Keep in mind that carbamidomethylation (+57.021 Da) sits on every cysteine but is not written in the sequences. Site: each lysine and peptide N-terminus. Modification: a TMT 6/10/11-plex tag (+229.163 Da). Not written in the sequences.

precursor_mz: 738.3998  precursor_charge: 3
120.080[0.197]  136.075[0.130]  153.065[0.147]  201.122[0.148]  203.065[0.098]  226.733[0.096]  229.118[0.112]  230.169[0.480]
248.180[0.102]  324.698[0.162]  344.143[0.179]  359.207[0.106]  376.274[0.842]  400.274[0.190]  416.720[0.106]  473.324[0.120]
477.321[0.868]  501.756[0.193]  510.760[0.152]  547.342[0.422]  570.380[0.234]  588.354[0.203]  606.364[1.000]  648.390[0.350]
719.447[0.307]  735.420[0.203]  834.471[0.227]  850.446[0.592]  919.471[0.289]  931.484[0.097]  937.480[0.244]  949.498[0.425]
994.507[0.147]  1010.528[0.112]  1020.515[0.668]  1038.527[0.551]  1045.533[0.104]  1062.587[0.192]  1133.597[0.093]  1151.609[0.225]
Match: GLFTSDSTLLDDIETK
Probability: 0.99
Molecular formula: C92[13C]8H163N19[15N]2O34
Theoretical neutral mass: 2212.1880 Da
Share of listed intensity explained: 84%
Cleavages seen: 14 of 15
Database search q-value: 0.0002
Order taken from the database: G1-L2
Annotated peaks:
mz,ion
120.080,immonium F
201.122,int(LD-CO)
203.065,int(SD)
229.118,int(LD)
230.169,cleaved tag
344.143,int(LDD)
376.274,y1
400.274,b2
477.321,y2
547.342,b3
588.354,y3-H2O
606.364,y3
648.390,b4
719.447,y4
735.420,b5
834.471,y5
850.446,b6
919.471,b7-H2O
931.484,y6-H2O
937.480,b7
949.498,y6
1010.528,a8
1020.515,b8-H2O
1038.527,b8
1062.587,y7
1133.597,b9-H2O
1151.609,b9

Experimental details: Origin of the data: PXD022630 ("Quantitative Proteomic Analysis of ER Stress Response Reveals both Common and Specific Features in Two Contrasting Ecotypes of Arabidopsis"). The biological source of the sample is Arabidopsis thaliana. Sample conditions: material: whole seedlings. Digestion protease: trypsin. Acquisition details: instrument Q Exactive, fragmentation HCD.